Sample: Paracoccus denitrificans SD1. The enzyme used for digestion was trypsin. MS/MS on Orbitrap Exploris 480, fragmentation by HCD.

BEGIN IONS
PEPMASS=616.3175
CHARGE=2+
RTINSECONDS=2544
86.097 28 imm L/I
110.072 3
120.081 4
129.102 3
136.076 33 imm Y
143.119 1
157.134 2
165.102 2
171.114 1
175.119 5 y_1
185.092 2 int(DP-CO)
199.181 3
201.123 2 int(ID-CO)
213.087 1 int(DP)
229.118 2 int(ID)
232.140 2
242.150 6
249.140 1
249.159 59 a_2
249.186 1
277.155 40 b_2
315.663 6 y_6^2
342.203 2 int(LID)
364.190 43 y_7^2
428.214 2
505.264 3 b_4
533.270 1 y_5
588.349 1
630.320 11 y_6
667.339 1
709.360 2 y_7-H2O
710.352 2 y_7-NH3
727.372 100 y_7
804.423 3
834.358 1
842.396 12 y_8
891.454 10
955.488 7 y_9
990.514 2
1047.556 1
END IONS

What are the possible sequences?
YLIDPPATGER (prob. 99%)

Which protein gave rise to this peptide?
ABC-type transport auxiliary lipoprotein component domain-containing protein (Pden_2691, A1B5I4), residues 26 to 36.

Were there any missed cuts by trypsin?
None.

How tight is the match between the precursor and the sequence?
A theoretical m/z of 616.3195 puts the error at -3.2 ppm.